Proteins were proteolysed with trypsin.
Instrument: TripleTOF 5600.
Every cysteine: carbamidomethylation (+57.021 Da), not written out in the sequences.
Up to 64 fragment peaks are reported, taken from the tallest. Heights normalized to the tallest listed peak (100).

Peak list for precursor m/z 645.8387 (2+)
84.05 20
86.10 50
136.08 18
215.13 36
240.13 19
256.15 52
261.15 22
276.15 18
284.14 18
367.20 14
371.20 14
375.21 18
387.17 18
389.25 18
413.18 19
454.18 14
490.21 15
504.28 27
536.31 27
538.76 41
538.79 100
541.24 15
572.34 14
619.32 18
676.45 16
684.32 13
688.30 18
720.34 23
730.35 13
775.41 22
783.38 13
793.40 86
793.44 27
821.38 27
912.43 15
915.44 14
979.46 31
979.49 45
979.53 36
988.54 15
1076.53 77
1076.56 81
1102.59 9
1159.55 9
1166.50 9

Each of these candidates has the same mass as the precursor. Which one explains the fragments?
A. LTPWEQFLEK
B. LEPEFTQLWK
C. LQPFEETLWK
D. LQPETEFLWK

A fits best. Matched b and y fragment ions: 6 for A, 0 for B, 0 for C and 0 for D.

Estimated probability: 99%
Peak identities: 86.10 is Imm-L/I, 215.13 is b2, 276.15 is y2, 389.25 is y3, 413.18 is int PWE, 536.31 is y4, 538.76 is y8²⁺, 775.41 is y6-H2O, 793.40 is y6, 979.49 is y7, 1076.53 is y8, 1159.55 is y9-H2O